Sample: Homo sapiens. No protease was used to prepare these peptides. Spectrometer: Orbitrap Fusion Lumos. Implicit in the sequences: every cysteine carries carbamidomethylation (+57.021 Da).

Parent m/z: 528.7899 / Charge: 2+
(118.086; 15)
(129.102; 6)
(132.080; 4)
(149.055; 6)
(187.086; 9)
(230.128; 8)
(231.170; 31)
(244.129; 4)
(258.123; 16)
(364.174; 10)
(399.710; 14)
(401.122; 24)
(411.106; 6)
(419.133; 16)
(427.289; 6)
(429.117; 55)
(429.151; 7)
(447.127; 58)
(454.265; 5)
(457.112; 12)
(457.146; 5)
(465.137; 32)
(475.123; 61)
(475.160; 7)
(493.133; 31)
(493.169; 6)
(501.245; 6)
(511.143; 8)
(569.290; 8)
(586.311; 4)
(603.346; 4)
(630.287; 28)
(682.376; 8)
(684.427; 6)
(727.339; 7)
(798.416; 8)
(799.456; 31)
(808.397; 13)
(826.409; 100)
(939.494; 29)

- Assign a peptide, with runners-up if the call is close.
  {"AWDKEPVLV": "99%"}

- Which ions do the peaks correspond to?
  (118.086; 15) [y1+]
(129.102; 6) [unknown]
(132.080; 4) [unknown]
(149.055; 6) [unknown]
(187.086; 9) [unknown]
(230.128; 8) [a2+]
(231.170; 31) [y2+]
(244.129; 4) [internal DK]
(258.123; 16) [b2+]
(364.174; 10) [b6++]
(399.710; 14) [unknown]
(401.122; 24) [unknown]
(411.106; 6) [unknown]
(419.133; 16) [unknown]
(427.289; 6) [y4+]
(429.117; 55) [unknown]
(429.151; 7) [unknown]
(447.127; 58) [unknown]
(454.265; 5) [internal KEPV]
(457.112; 12) [unknown]
(457.146; 5) [unknown]
(465.137; 32) [unknown]
(475.123; 61) [unknown]
(475.160; 7) [unknown]
(493.133; 31) [unknown]
(493.169; 6) [unknown]
(501.245; 6) [b4+]
(511.143; 8) [unknown]
(569.290; 8) [unknown]
(586.311; 4) [unknown]
(603.346; 4) [unknown]
(630.287; 28) [b5+]
(682.376; 8) [unknown]
(684.427; 6) [y6+]
(727.339; 7) [b6+]
(798.416; 8) [a7+]
(799.456; 31) [y7+]
(808.397; 13) [b7-H2O+]
(826.409; 100) [b7+]
(939.494; 29) [b8+]